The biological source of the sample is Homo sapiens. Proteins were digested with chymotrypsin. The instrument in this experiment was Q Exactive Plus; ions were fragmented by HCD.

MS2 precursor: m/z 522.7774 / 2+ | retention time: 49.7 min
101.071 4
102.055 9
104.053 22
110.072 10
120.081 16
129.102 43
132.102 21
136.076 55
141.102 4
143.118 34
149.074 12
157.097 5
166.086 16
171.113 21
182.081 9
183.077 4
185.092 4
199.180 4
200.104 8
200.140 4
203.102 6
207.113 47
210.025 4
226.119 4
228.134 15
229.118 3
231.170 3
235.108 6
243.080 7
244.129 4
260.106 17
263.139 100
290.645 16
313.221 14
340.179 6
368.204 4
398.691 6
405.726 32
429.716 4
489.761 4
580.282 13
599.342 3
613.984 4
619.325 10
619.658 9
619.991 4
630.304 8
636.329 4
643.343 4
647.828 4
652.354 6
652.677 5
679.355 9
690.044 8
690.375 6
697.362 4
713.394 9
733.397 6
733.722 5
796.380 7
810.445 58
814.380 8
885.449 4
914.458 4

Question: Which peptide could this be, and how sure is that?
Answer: AYPNRPDVL
Match probability: 0.99
Other contenders: nothing close

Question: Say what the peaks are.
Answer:
132.10 → y1
136.08 → immonium Y
207.11 → a2
231.17 → y2
235.11 → b2
368.20 → int. PNR
398.69 → b7-H2O^2
405.73 → y7^2
580.28 → int. PNRPD
679.36 → int. PNRPDV
713.39 → y6
796.38 → b7-H2O
810.45 → y7
814.38 → b7

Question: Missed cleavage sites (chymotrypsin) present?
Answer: The peptide contains none.

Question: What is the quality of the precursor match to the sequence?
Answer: Against the calculated m/z of 522.7773, the error is +0.2 ppm.

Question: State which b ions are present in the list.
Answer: b2 and b7.

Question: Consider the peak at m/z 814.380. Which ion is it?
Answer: m/z 814.380, ion b7, the first 7 residues (AYPNRPD), charge 1+.